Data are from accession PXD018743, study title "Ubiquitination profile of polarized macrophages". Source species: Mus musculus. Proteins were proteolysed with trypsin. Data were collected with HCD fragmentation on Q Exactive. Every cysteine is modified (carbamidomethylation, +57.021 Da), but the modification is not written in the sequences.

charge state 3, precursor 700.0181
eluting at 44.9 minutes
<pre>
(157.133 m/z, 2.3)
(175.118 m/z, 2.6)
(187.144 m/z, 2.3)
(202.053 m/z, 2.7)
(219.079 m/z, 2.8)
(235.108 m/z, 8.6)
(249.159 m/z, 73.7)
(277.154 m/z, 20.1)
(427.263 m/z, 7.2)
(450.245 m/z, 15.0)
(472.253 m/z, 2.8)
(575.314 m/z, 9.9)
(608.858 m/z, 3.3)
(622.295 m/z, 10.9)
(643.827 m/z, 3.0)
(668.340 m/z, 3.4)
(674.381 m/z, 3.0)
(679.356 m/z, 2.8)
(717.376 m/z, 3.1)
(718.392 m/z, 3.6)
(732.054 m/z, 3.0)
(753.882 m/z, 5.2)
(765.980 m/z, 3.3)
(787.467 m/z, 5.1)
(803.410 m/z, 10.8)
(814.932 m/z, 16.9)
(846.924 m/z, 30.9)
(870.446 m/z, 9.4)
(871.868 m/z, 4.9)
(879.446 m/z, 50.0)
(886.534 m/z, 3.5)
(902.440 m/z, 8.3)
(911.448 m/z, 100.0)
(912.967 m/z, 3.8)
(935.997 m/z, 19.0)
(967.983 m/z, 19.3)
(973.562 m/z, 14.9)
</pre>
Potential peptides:
  YLESVRPLM(+15.99)K(+114.04)EGDFQR, probability 99%
Mass error: +0.5 ppm | Explained intensity: 78% | Cleavages seen: 8 of 15 | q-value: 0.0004 | From protein: Carnitine O-palmitoyltransferase 1, liver isoform (Cpt1a, P97742) | Protein's organism: Mus musculus | Precursor neutral mass: 2097.032 Da
Fragment ions:
y1 175.118
a2 249.159
b2 277.154
y3 450.245
int(ESVR) 472.253
y5 622.295
y11²⁺ 753.882
y12²⁺ 803.410
y13-CH4SO²⁺ 814.932
y13²⁺ 846.924
y14-CH4SO²⁺ 879.446
y14-H2O²⁺ 902.440
y14²⁺ 911.448
y15-CH4SO²⁺ 935.997
y15²⁺ 967.983